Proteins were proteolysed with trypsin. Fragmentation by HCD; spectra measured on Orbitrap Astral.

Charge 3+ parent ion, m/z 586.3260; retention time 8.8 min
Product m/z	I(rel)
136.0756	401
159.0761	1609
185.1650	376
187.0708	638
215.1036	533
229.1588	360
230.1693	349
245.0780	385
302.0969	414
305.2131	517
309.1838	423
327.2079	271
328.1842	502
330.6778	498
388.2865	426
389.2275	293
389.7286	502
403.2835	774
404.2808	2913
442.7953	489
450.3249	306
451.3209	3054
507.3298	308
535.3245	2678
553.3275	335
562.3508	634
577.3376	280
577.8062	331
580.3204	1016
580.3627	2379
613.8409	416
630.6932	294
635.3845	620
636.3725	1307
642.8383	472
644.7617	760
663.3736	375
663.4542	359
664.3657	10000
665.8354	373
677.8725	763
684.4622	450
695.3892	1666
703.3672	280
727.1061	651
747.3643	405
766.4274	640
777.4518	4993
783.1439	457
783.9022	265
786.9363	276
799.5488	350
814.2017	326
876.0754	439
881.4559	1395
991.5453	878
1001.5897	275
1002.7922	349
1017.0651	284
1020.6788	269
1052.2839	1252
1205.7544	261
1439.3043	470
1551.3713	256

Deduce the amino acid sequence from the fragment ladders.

Precursor: m/z 586.3260; charge: 3+; neutral mass: 1755.956 Da.

The y-ion series, read from the C-terminus, with a start of 19.018 (water plus a proton):
y1 451.3209: +432.3031 = K(+304.21)
y2 580.3627: +129.0418 = E
y3 695.3892: +115.0265 = D
y4 766.4274: +71.0382 = A
y5 881.4559: +115.0285 = D
MH+ minus the last y ion: 875.51 = an unassigned stretch

b ladder, starting at 1.007 for a proton, read from the N-terminus:
b1 404.2808: +403.2735 = V with the terminal +304.21
b2 535.3245: +131.0437 = M
b3 664.3657: +129.0412 = E
b4 777.4518: +113.0861 = L/I
b6 991.5453: +214.0935 = a gap that fits D + V (order open)

b 777.4518 plus y 881.4559 differs from the neutral mass plus two protons by 99.06 = V

Matched peptide: [TMTpro]-VMEIVDADEK[TMTpro]. Calculated mass: 1755.957 Da. The ladders do not distinguish L from I.

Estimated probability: 99%
Peak annotations: [(159.0761, "internal DA-CO"), (187.0708, "internal DA"), (215.1036, "internal VD"), (245.0780, "internal DE"), (302.0969, "internal DAD"), (305.2131, "cleaved tag"), (328.1842, "internal IVD"), (404.2808, "b1"), (451.3209, "y1"), (507.3298, "a2"), (535.3245, "b2"), (562.3508, "y2-H2O"), (580.3204, "prec-H2O^3"), (580.3627, "y2"), (636.3725, "a3"), (664.3657, "b3"), (695.3892, "y3"), (766.4274, "y4"), (777.4518, "b4"), (881.4559, "y5"), (991.5453, "b6")]